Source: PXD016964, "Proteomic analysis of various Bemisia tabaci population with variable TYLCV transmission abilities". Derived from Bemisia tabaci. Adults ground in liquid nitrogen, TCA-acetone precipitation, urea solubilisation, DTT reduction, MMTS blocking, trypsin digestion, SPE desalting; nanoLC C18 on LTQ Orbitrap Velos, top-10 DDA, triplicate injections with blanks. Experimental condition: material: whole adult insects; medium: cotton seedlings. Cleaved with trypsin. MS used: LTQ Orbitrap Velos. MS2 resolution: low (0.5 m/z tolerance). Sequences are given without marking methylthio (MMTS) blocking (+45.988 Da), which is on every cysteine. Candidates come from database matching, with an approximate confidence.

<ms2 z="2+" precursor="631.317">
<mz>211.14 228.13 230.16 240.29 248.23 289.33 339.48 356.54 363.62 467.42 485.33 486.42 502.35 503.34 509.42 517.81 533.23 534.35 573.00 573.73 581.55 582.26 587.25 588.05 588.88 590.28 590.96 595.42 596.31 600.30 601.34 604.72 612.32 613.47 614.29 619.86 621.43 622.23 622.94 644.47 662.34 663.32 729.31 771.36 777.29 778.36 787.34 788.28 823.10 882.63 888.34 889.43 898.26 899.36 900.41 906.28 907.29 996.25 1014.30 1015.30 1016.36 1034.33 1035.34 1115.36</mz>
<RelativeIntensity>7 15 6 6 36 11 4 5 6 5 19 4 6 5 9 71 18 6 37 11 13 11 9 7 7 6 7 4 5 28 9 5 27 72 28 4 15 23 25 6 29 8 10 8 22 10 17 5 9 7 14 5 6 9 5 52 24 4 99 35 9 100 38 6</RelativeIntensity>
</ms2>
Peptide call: VQKEDEGLDTK, confident, 99%
Modified residues: none
Theoretical neutral mass: 1260.6198 Da
Matched intensity: 67%
Source protein: Resistance to inhibitors of cholinesterase protein 3 N-terminal domain-containing protein (BEMITA_LOCUS1913, A0A9P0EWZ0)
Location: 365-375
Precursor neutral mass: 1260.619 Da
Residues the ladder does not order: V1-Q2, G7-L8
Fragment annotation:
y2	248.23
y5	533.23
y6	662.34
y7	777.29
y8	906.28
y9	1034.33
y9^2	517.81
b2	228.13
b4	485.33
b5	600.30
b6	729.31
b8	899.36
b9	1014.30
b10	1115.36
y2-18	230.16
y8-18	888.34
y10-18^2	573.00
b2-17	211.14
b4-18	467.42
b5-18	582.26
precursor-18^2	622.23
b4 isotope	486.42
y5 isotope	534.35
b5 isotope	601.34
y6 isotope	663.32
y7 isotope	778.36
b8 isotope	900.41
y8 isotope	907.29
b9 isotope	1015.30
y9 isotope	1035.34